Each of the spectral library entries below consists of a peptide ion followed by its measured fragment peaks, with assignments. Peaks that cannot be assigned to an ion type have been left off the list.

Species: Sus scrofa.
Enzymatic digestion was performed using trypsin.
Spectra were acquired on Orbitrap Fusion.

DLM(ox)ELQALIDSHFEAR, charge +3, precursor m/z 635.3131
175.119	7	y1
200.103	6	int(QA)
201.123	100	a2
229.118	19	b2
242.150	10	int(LQ)
246.156	28	y2
249.090	7	int(M(ox)E-CO)
259.075	9	int(M(ox)E-H2O)
261.127	3	int(LM(ox))
277.085	33	int(M(ox)E)
312.155	10	b3-CH4SO
313.187	19	int(LQA)
330.167	7	y5++
353.182	11	int(ELQ-H2O)
358.144	8	b3-H2O
371.192	7	int(ELQ)
372.159	4	int(LM(ox)E-H2O)
373.683	16	y6++
375.199	10	y3
376.154	32	b3
390.170	23	int(LM(ox)E)
426.272	6	int(LQAL)
431.196	14	y7++
441.199	4	b4-CH4SO
442.228	7	int(ELQA)
487.188	5	b4-H2O
487.739	20	y8++
505.197	21	b4
518.229	5	int(M(ox)ELQ)
522.268	26	y4
544.280	20	y9++
559.277	11	y14+++
579.799	41	y10++
596.970	3	y15+++
613.980	18	p-CH4SO+++
618.281	7	b5
643.829	30	y11++
659.326	19	y5
700.371	41	y12++
746.358	45	y6
753.377	5	b7-CH4SO
755.887	14	y13-H2O++
764.892	35	y13++
806.410	12	y14-CH4SO++
817.376	6	b7
838.409	28	y14++
861.384	91	y7
866.460	4	b8-CH4SO
913.440	4	b8-NH3
930.460	3	b8
974.468	82	y8
1087.552	47	y9
1269.624	6	y11-NH3
1286.646	14	y11
1399.726	3	y12
Estimated probability: 0.99